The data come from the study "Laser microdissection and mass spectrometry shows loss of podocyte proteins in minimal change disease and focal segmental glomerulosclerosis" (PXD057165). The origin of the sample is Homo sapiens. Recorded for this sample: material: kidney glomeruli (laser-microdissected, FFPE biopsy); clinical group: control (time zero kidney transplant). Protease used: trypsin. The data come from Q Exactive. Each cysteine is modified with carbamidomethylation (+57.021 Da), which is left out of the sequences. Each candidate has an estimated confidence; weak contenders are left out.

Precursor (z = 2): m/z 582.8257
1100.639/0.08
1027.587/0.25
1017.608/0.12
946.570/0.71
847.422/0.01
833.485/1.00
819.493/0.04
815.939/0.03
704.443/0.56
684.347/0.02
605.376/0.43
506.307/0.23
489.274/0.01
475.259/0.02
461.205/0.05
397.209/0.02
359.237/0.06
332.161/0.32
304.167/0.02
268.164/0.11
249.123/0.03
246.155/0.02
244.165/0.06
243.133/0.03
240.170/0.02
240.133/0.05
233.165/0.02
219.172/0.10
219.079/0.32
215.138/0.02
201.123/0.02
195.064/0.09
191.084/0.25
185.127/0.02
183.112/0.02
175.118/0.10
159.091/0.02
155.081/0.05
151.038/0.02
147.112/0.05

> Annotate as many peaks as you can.
155.08 [b2-64], 175.12 [y1], 185.13 [AL internal], 191.08 [a2], 215.14 [LE-28 internal], 219.08 [b2], 243.13 [LE internal], 246.16 [y2], 268.16 [b3-64], 304.17 [a3], 332.16 [b3], 359.24 [y3], 397.21 [b4-64], 461.21 [b4], 506.31 [y4], 605.38 [y5], 704.44 [y6], 833.49 [y7], 946.57 [y8], 1017.61 [y9]

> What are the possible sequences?
M[Oxidation]ALEVVFLAR (confident)

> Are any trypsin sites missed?
It has none.

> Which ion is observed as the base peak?
mz=833.485; ion=y7; description=the last 7 residues (EVVFLAR), charge 1+

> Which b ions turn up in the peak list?
b2, b3 and b4.

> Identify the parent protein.
Agrin (AGRN, O00468), residues 1662 to 1671.